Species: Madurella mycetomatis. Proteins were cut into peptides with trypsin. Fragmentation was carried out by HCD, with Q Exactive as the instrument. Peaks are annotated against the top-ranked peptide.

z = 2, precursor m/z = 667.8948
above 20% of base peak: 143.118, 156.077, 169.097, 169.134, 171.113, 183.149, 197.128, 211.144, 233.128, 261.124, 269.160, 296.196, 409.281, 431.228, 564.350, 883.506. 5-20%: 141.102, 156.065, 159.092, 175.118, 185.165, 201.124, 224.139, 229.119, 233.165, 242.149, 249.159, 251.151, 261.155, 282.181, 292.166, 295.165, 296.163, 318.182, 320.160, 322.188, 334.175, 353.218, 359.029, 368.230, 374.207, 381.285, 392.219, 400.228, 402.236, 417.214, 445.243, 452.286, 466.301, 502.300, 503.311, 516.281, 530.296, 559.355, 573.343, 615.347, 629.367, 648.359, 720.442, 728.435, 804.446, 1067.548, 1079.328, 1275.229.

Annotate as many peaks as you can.
m/z 143.118: a2
m/z 156.077: y1
m/z 171.113: b2
m/z 224.139: b3-H2O
m/z 242.149: b3
m/z 251.151: y2-H2O
m/z 269.160: y2
m/z 282.181: API internal
m/z 296.196: VPV internal
m/z 320.160: YGV internal
m/z 334.175: IYG internal
m/z 353.218: GVPV internal
m/z 368.230: y3
m/z 374.207: PIY internal
m/z 409.281: PVVL internal
m/z 417.214: YGVP internal
m/z 431.228: PIYG internal
m/z 445.243: APIY internal
m/z 452.286: b5
m/z 530.296: PIYGV internal
m/z 564.350: y5
m/z 615.347: b6
m/z 720.442: y7
m/z 883.506: y8

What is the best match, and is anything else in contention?
AVAPIYGVPVVLH
Est. probability: 99%
Next best: n/a